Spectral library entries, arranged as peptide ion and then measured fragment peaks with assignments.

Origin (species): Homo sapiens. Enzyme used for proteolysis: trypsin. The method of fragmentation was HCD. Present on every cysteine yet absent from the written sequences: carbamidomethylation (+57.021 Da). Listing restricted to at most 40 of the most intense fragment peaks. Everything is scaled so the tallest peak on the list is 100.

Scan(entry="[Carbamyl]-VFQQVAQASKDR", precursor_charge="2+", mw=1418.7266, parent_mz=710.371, mass_to_charge=np.array([101.071, 110.071, 115.087, 120.081, 127.087, 129.102, 136.076, 143.081, 145.061, 147.113, 159.091, 165.102, 175.119, 214.155, 219.149, 244.166, 247.144, 257.126, 276.134, 290.148, 339.167, 341.219, 404.192, 505.272, 556.789, 557.294, 557.784, 576.307, 585.231, 624.789, 677.339, 704.363, 775.404, 831.404, 857.435, 874.470, 888.425, 985.506, 1002.533, 1130.575]), i=np.array([26, 7, 30, 100, 7, 33, 21, 32, 7, 10, 10, 11, 48, 12, 7, 9, 10, 9, 56, 24, 8, 8, 26, 11, 8, 9, 11, 21, 7, 6, 7, 25, 81, 11, 7, 59, 12, 10, 44, 20]), label=["imm Q", "", "a1", "imm F", "", "", "", "b1", "", "", "", "", "y1", "", "", "", "", "internal QQ", "internal FQ", "b2", "", "", "internal FQQ", "y4", "b10-H2O^2", "b10-NH3^2", "", "y5", "", "", "", "y6", "y7", "", "y8-NH3", "y8", "", "y9-NH3", "y9", "b10"])
Match confidence: confident, 99%